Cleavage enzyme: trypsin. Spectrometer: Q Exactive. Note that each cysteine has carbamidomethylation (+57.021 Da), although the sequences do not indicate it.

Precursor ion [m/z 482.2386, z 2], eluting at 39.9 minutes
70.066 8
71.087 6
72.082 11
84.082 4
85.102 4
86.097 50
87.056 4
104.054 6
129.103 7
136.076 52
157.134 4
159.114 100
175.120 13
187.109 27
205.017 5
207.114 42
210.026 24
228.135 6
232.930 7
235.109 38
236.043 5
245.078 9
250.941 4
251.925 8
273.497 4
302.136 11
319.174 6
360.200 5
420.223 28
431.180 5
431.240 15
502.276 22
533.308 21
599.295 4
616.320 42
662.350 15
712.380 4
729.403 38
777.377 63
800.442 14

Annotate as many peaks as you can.
175.120 y(1) +R, 319.174 y(3) +GS, 420.223 y(4) +T, 533.308 y(5) +I, 662.350 y(6) +E, 777.377 y(7) +D, 187.109 b(2) +SV, 302.136 b(3) +D, 431.180 b(4) +E, 159.114 a(2), 245.078 internal-DE, 72.082 imm V, 86.097 imm L/I

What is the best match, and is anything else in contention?
SVDEITGSR - very high
Probably co-isolated: YALNAANAR/2 at m/z 482.25, with 235.109 b(2), 360.200 y(3), 431.240 y(4), 502.276 y(5), 616.320 y(6), 729.403 y(7), 800.442 y(8)